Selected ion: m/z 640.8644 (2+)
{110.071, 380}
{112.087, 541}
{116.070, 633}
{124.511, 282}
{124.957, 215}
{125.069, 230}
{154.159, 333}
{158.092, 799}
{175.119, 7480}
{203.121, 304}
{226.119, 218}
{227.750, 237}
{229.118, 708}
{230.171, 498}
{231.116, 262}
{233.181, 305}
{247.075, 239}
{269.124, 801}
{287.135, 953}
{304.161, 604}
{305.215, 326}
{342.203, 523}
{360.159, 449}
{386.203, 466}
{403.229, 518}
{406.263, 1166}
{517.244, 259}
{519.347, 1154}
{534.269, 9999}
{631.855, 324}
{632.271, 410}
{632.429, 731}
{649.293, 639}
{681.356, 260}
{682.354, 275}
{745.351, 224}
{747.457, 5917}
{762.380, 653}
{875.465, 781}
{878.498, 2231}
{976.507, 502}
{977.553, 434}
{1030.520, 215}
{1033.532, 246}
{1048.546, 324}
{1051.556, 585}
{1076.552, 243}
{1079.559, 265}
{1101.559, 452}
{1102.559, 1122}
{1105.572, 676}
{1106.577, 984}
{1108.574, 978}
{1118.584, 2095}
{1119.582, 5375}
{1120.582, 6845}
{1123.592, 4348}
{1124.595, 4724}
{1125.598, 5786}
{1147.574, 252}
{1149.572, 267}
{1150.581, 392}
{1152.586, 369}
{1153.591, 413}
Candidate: (tmtpro)-TILDMVER
Est. probability: 99%
Mods: a TMTpro tag on the N-terminus; Mass error: +0.9 ppm; Share of listed intensity explained: 48%; Cleavages seen: 7 of 7; Protein: Lysine-specific demethylase 4B (KDM4B, O94953); Location: 156-163; Taxon: Homo sapiens; Neutral mass: 1279.714 Da
Peaks accounted for: y4 (534.269), y1 (175.119), b4 (747.457), b5 (878.498), b1 (406.263), b2 (519.347), y2-NH3 (287.135), y1-NH3 (158.092), y7 (875.465), b3 (632.429), internal LD (229.118), y6 (762.380), y5 (649.293), y2 (304.161), imm(R-NH3) (112.087), internal ILD (342.203), y3 (403.229), y3-NH3 (386.203), internal LDM (360.159), y5-NH3 (632.271), cleaved tag (305.215), p-H2O++ (631.855), internal MV-CO (203.121), internal MV (231.116), y4-NH3 (517.244), internal DM (247.075), y6-NH3 (745.351)

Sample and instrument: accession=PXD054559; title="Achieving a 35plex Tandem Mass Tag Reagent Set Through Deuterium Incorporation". The biological material was derived from Homo sapiens. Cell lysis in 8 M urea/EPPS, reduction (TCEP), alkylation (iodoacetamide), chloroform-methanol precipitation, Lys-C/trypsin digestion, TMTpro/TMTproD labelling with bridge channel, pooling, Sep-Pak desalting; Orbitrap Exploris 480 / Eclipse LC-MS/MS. enzyme=trypsin. Fragmentation = HCD.